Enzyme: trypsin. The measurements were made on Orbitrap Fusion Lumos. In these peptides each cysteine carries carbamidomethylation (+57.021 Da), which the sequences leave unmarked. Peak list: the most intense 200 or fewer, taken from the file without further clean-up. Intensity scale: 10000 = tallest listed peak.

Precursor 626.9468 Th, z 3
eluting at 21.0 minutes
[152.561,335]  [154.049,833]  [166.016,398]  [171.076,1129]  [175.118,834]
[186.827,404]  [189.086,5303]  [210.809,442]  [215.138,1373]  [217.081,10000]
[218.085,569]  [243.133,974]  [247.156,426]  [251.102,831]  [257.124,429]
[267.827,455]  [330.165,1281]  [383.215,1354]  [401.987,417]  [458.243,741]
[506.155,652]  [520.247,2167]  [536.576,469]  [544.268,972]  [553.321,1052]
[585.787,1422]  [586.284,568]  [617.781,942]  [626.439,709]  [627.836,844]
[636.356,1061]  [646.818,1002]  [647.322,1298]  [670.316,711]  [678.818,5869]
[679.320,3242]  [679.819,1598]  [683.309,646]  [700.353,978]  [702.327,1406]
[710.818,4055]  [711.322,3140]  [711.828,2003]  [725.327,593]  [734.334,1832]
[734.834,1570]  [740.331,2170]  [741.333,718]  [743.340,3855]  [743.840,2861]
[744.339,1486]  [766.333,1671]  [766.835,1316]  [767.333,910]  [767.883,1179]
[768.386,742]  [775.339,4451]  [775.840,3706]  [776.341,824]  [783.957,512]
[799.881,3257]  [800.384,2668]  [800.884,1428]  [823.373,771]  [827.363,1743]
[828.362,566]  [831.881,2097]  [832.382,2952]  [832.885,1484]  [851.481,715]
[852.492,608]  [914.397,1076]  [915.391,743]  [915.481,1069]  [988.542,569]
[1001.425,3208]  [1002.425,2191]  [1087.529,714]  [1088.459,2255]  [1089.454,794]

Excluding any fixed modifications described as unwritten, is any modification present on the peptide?
Yes, the following: oxidation on M7 and oxidation on M12.

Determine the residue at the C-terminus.
Arginine, written R.

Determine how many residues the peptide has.
Peptide length = 17 residues.

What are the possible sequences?
SEIEGEM[Oxidation]GDSKM[Oxidation]GLHAR
P(correct): 0.99

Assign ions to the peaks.
y1 175.118; y3 383.215; y5 553.321; y6 700.353; y8 915.481; y8 2+ 458.243; y10 1087.529; y10 2+ 544.268; y11 2+ 617.781; y13 2+ 710.818; y14 2+ 775.339; y15 2+ 831.881; b2 217.081; b3 330.165; y6-CH4SO 636.356; y8-CH4SO 851.481; y11-CH4SO 2+ 585.787; y13-CH4SO 2+ 678.818; y14-CH4SO 2+ 743.340; y14-H2O 2+ 766.333; y15-CH4SO 2+ 799.881; y15-NH3 2+ 823.373; a2 189.086; internal EI-CO 215.138; internal EI 243.133; b2 iso1 218.085; y11-CH4SO 2+ iso1 586.284; y13-CH4SO 2+ iso1 679.320; y13-CH4SO 2+ iso2 679.819; y13 2+ iso1 711.322; y13 2+ iso2 711.828; y14-CH4SO 2+ iso1 743.840; y14-CH4SO 2+ iso2 744.339; y14-H2O 2+ iso1 766.835; y14-H2O 2+ iso2 767.333; y14 2+ iso1 775.840; y14 2+ iso2 776.341; y15-CH4SO 2+ iso1 800.384; y15-CH4SO 2+ iso2 800.884; y15 2+ iso1 832.382; y15 2+ iso2 832.885; y8-CH4SO iso1 852.492